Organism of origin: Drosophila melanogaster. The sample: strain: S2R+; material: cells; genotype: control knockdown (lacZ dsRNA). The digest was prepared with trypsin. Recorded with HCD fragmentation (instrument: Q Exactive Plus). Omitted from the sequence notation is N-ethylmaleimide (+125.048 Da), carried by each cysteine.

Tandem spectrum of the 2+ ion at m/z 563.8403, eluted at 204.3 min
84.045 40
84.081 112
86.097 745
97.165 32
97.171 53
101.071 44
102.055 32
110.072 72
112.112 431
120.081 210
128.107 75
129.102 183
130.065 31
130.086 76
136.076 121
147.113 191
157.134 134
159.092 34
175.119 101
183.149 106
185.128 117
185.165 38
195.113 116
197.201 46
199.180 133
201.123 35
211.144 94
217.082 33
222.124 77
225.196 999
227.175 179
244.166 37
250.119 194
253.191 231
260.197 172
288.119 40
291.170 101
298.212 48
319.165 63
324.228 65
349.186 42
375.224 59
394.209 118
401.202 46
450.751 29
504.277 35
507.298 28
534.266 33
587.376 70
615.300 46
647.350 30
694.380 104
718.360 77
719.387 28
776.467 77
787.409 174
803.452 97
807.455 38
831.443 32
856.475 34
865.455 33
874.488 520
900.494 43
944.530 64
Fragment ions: nothing assigned
Interpretation: no confident match
Observed mass: 1125.666 Da